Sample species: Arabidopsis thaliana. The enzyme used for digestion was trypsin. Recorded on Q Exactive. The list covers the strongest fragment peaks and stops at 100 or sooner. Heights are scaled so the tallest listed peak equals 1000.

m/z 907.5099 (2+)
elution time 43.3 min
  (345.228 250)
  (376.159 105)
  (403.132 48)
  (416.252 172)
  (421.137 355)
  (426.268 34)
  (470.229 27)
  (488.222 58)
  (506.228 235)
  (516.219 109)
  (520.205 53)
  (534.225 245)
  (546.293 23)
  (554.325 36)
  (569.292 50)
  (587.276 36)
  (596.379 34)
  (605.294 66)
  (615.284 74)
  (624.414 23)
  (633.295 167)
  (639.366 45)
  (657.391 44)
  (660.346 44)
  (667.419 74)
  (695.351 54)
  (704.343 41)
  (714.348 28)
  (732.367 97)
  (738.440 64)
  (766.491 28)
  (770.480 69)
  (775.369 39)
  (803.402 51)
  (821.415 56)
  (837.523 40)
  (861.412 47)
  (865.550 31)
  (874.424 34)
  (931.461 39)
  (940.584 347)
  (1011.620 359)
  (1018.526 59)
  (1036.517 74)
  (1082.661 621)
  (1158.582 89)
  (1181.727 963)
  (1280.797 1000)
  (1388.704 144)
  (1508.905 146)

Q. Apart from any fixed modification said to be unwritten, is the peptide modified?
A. Yes. Reportable: oxidation on M3.

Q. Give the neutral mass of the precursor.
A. It is 1813.005 Da, since (m/z − 1.00728) × 2 gives that value.

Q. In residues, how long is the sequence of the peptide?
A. Peptide length = 18 residues.

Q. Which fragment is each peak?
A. y4 416.252, y6 +QL 657.391, y7 +L 770.480, y9 +GL 940.584, y10 +A 1011.620, y11 +A 1082.661, y12 +V 1181.727, y13 +V 1280.797, y15 +DI 1508.905, b4 421.137, b5 +I 534.225, b6 +V 633.295, b7 +V 732.367, b8 +A 803.402, b9 +A 874.424, b10 +G 931.461, y8-H2O 865.550, b4-H2O 403.132, b5-CH4SO 470.229, b5-H2O 516.219, b6-CH4SO 569.292, b6-H2O 615.284, b7-H2O 714.348, a5 506.228, a6 605.294

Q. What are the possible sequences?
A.
1. SAM[Oxidation]DIVVAAGLLQLAPTK - confident